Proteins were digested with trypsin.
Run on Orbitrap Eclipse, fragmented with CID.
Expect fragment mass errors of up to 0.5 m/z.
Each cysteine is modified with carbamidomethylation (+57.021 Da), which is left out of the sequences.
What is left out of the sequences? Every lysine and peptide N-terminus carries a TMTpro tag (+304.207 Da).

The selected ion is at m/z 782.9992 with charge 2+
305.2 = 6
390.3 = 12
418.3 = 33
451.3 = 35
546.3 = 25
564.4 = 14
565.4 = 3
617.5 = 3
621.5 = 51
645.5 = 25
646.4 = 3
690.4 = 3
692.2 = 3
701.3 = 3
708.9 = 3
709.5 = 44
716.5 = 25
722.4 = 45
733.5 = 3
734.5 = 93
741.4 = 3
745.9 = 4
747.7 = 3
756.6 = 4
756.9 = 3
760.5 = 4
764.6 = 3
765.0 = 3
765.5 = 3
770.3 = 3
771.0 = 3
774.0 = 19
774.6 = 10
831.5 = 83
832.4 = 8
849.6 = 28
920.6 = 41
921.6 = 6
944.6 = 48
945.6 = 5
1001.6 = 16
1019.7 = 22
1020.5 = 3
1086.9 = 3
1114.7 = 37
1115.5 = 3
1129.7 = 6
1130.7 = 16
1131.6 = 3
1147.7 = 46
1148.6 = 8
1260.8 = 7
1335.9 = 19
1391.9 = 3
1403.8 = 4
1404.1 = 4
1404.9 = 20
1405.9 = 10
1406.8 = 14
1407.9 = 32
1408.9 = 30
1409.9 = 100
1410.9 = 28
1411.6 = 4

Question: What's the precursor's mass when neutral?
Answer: It is 1563.984 Da, since (m/z − 1.00728) × 2 gives that value.

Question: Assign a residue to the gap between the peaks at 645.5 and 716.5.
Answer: The two peaks differ by 71.0; this matches alanine (A), residue mass 71.0.

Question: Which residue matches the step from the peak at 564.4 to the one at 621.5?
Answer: Gap 57.1: glycine (G), residue mass 57.0.

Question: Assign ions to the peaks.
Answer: 390.3 a1; 418.3 b1; 451.3 y1; 546.3 b2; 564.4 y2; 565.4 y2 isotope; 617.5 a3; 621.5 y3; 645.5 b3; 646.4 b3 isotope; 716.5 b4; 734.5 y4; 774.0 prec-H2O^2+; 831.5 b5; 832.4 b5 isotope; 849.6 y5; 920.6 y6; 921.6 y6 isotope; 944.6 b6; 945.6 b6 isotope; 1001.6 b7; 1019.7 y7; 1020.5 y7 isotope; 1114.7 b8; 1115.5 b8 isotope; 1129.7 y8-H2O; 1130.7 y8-NH3; 1131.6 y8-NH3 isotope; 1147.7 y8; 1148.6 y8 isotope

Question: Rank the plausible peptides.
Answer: IQVADIGLK
Reliability: near certain, 99%

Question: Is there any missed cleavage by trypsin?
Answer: None.

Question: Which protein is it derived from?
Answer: assimilatory sulfite reductase (ferredoxin) (J4032_10965, A0ABY3WN98), residues 480 to 488; it is shared, with other genes numbering 1.

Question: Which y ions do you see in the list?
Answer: y1, y2, y3, y4, y5, y6, y7 and y8.

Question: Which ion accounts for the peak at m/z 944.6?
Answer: m/z 944.6 represents b6, namely the first 6 residues (IQVADI), charge 1+.